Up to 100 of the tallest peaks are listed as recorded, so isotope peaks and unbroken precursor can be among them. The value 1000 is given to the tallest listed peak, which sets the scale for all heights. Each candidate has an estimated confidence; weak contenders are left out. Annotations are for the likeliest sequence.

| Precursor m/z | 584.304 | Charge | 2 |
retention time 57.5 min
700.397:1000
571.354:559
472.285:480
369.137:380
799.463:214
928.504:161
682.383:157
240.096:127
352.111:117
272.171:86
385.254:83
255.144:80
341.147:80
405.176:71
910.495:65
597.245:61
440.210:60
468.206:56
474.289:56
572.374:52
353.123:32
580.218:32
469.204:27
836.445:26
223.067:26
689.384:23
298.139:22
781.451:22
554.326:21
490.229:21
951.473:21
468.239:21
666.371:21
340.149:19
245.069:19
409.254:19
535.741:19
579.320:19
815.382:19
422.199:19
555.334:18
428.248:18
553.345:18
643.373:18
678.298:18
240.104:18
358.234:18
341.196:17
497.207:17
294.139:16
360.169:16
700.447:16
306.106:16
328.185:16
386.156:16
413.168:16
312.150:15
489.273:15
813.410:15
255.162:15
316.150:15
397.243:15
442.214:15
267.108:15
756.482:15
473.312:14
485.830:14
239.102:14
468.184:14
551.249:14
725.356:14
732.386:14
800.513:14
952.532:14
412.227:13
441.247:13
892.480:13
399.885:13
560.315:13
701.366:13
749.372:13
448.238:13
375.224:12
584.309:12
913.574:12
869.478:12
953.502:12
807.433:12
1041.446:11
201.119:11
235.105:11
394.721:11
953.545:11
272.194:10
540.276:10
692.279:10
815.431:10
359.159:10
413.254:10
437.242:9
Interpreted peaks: b2-NH3 223.067, b2 240.096, y2-NH3 255.144, y2 272.171, int(EVS-H2O) 298.139, int(EVS) 316.150, int(VEV) 328.185, a3 341.147, b3-NH3 352.111, b3 369.137, y3 385.254, int(VSLP) 397.243, a4 440.210, b4 468.206, y4 472.285, y5-H2O 553.345, y5-NH3 554.326, y5 571.354, b5-NH3 580.218, b5 597.245, y6-H2O 682.383, y6 700.397, y7-H2O 781.451, y7 799.463, y8-H2O 910.495, y8 928.504
First choice: [Gln->pyro-Glu]-QQEVEVSLPR [0.99]
PTMs: cyclisation to pyroglutamate on the N-terminus; Molecular formula: C50H82N14O18; Calculated monoisotopic mass: 1166.5932 Da; Matched intensity: 76%; Bond coverage: 7 of 9; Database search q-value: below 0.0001; Measured neutral mass: 1166.593 Da; Stretches of unproven order: Q1-Q2, P9-R10

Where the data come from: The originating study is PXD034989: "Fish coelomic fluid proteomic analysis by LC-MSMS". Protein cleavage by trypsin. Instrument of acquisition: timsTOF Pro.